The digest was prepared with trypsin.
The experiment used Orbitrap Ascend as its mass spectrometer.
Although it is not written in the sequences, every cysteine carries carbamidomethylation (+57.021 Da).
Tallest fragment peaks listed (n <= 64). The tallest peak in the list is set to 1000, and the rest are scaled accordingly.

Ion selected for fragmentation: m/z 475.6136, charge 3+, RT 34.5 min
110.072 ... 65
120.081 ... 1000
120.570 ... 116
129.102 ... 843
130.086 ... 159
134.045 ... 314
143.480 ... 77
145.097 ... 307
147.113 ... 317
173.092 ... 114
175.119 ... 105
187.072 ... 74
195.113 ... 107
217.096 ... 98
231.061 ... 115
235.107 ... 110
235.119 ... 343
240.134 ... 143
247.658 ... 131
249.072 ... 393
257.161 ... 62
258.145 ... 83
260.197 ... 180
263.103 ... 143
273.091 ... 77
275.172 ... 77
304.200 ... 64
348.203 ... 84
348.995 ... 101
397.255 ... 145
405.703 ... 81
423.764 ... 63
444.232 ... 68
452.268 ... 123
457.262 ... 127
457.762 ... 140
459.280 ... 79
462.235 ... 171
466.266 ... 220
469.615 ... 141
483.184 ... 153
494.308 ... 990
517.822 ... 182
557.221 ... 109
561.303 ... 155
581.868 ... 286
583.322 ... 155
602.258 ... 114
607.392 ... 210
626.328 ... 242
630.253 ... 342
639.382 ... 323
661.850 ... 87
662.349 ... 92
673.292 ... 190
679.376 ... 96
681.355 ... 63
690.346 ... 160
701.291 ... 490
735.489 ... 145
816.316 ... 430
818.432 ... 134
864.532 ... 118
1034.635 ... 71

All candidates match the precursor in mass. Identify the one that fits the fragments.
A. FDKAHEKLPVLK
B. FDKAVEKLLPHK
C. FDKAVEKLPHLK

C: FDKAVEKLPHLK. The number of matched b and y ions is 9 for A, 17 for B and 19 for C.

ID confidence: 0.99
Fragment assignments:
imm(F) 120.081
y4 494.308
y1-H2O 129.102
PH internal 235.119
y11++ 639.382
y1 147.113
y10++ 581.868
b8++ 466.266
y5 607.392
y9++ 517.822
y2 260.197
b4 462.235
b6 690.346
y1-NH3 130.086
b5 561.303
b10++ 583.322
y6 735.489
y3 397.255
b2 263.103
EK-H2O internal 240.134
precursor-H2O+++ 469.615
b8-H2O++ iso1 457.762
y4++ 247.658
b8-H2O++ 457.262
y7 864.532
a2 235.107
a6 662.349
LPH internal 348.203
EK internal 258.145
y9 1034.635
imm(H) 110.072
y5++ 304.200
y7-H2O++ 423.764